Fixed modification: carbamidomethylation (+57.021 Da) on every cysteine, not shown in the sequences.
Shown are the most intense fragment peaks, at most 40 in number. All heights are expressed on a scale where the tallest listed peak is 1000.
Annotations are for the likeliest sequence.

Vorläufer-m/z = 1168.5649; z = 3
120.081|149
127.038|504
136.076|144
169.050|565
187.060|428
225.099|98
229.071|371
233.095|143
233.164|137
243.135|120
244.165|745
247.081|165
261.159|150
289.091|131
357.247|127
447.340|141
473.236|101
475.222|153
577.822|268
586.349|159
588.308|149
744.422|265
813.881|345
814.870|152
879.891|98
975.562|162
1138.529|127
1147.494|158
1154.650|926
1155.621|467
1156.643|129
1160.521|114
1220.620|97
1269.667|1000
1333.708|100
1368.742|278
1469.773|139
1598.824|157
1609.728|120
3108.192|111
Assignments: 120.081 immonium F | 233.095 b2 | 233.164 int. IF-28 | 243.135 int. IE | 244.165 y2 | 261.159 int. IF | 357.247 y3 | 475.222 b4 | 577.822 y12^2 | 586.349 y6 | 588.308 b5 | 744.422 y8 | 1147.494 b10 | 1154.650 y12 | 1269.667 y13 | 1368.742 y14 | 1469.773 y15 | 1598.824 y16
Leading candidate: TMIELSDNENPWTIFLETVDPELAASGATLPK as its M+1 isotope (prob. 75%); else TMIELSDN(deam)ENPWTIFLETVDPELAASGATLPK (prob. 5%); else TMIELSDNEN(deam)PWTIFLETVDPELAASGATLPK (prob. 5%)
Source protein: Ubiquitin carboxyl-terminal hydrolase 7 (USP7, Q93009)
Location: 647-678
Protein's organism: Homo sapiens
Precursor neutral mass: 3502.673 Da (M+1 peak)

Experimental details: The sample is from Homo sapiens. The sample: strain: HEK293; material: cells; method: affinity purification LC-MS/MS, Q Exactive. The protease used was trypsin. Ion dissociation was performed by HCD.